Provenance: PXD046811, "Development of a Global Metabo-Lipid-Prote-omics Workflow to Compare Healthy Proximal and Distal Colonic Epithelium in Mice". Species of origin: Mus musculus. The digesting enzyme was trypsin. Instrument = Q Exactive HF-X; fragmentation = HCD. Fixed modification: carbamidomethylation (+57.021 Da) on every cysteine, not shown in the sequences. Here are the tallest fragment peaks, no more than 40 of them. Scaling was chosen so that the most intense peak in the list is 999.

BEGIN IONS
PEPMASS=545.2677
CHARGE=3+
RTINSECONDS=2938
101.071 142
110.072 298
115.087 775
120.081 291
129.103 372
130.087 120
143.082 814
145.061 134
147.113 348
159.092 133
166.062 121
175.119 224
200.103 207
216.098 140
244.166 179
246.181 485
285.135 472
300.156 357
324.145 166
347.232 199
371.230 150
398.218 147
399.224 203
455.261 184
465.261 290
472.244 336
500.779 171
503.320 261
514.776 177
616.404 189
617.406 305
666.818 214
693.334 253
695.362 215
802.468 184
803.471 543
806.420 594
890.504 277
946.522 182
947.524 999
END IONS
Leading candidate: WHQTADFGHVPNPK (90%)
Mods: none; Chemical formula: C75H104N22O20; Monoisotopic mass: 1632.7797 Da; Error: +0.9 ppm; Bond coverage: 4 of 13; Order not fixed by the main ion series: W1-H2, Q3-V10, P11-N12
Assignments: 101.071 imm(Q) | 110.072 imm(H) | 120.081 imm(F) | 129.103 y1-H2O | 130.087 y1-NH3 | 147.113 y1 | 159.092 imm(W) | 244.166 y2 | 324.145 b2 | 455.261 y4
Another precursor seems to contribute: AAGSGELGVTVK (2+, m/z 544.80): 143.082 b2 | 200.103 b3 | 246.181 y2 | 347.232 y3 | 503.320 y5 | 616.404 y6 | 802.468 y8 | 946.522 y10